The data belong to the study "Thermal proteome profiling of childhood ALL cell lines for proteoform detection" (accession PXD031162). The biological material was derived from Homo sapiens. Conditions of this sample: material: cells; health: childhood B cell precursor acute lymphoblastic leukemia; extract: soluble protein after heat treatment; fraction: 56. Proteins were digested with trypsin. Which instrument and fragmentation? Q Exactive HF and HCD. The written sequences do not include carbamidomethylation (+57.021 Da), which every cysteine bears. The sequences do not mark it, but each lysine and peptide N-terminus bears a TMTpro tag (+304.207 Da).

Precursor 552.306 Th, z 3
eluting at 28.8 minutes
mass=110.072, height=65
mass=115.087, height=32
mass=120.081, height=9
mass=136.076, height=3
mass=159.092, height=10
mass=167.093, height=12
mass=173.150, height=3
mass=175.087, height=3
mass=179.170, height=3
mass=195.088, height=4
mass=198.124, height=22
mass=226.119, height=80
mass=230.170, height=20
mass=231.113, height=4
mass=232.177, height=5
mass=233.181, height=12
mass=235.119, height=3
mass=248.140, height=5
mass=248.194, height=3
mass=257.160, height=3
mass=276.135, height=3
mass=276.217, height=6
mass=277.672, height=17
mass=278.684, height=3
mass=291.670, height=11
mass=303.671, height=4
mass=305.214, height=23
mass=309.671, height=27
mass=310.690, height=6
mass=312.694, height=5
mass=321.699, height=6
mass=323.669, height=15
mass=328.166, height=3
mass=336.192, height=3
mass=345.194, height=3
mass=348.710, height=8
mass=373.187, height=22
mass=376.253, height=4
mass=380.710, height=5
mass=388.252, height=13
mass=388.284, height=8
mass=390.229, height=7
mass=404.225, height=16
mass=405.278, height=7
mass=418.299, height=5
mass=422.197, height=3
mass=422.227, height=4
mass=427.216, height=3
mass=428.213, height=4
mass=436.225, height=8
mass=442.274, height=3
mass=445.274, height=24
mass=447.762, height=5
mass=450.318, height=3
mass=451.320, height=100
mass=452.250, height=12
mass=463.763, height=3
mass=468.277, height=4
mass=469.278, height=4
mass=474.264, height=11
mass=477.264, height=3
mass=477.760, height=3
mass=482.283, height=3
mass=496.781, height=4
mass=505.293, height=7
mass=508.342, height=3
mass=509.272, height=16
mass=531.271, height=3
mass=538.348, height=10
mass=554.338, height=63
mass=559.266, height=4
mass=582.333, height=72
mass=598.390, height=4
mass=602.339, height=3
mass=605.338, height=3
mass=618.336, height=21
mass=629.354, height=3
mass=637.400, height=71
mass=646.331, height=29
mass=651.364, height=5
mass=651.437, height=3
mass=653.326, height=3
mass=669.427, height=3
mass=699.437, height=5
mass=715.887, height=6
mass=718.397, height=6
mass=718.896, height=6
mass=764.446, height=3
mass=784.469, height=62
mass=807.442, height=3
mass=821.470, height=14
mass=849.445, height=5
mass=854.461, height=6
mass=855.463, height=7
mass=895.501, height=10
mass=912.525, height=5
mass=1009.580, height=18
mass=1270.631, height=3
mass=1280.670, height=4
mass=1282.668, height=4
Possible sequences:
  M[Oxidation]GHPQFWK	very strong, 99%
PTMs: oxidation on M1 | Elemental formula: C65[13C]14H117N15[15N]4O17S | Theoretical neutral mass: 1653.8947 Da | Backbone bonds with an ion: 7 of 7 | Taxon: Homo sapiens | Precursor neutral mass: 1653.896 Da | Residues the ladder does not order: none
Matched peaks: immonium H = 110.072, immonium F = 120.081, immonium W = 159.092, intact tag = 305.214, y2-NH3^2+ = 310.690, b3^2+ = 323.669, int. PQF = 373.187, b5-H2O^2+ = 427.216, b5^2+ = 436.225, b2-CH4SO = 445.274, y1 = 451.320, b1 = 452.250, y5-NH3^2+ = 496.781, y5^2+ = 505.293, b2 = 509.272, int. PQFW = 559.266, b3-CH4SO = 582.333, y7^2+ = 602.339, a3 = 618.336, y2 = 637.400, b3 = 646.331, y3 = 784.469, b5-CH4SO = 807.442, y4-NH3 = 895.501, y4 = 912.525, y5 = 1009.580